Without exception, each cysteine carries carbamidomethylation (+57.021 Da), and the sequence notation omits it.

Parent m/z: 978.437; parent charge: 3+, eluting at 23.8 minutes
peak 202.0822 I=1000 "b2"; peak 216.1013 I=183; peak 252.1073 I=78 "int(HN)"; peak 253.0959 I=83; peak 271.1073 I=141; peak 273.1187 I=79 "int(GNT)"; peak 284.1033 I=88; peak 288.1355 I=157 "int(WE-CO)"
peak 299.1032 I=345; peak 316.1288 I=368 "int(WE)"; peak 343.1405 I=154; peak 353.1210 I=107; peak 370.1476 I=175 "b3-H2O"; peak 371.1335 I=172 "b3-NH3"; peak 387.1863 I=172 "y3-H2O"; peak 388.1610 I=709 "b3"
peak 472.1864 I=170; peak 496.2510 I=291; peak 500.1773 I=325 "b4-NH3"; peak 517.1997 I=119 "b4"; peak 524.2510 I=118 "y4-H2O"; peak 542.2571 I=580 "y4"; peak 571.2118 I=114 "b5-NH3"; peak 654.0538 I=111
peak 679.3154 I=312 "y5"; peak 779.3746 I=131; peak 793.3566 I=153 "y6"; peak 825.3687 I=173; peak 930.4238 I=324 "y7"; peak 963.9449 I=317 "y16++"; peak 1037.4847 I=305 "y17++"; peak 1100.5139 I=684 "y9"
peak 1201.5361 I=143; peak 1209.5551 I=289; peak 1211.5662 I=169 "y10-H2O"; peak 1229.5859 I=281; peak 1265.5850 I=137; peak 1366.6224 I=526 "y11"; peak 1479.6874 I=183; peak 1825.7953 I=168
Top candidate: SNWEAGNTFTCSVLHEGLHNHHT[Formyl]EK
Posterior probability: 0.80
Not ruled out: SNWEAGNTFTCSVLHEGLHNHHTEK[Formyl] (confidence 0.05)
The peaks do not settle the modification site.
Precursor neutral mass: 2932.289 Da

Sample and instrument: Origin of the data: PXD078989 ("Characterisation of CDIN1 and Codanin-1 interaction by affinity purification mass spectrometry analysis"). Sampled organism(s): Homo sapiens. The sample: strain: HUDEP-2. Digestion protease: trypsin. Setup: Q Exactive, HCD.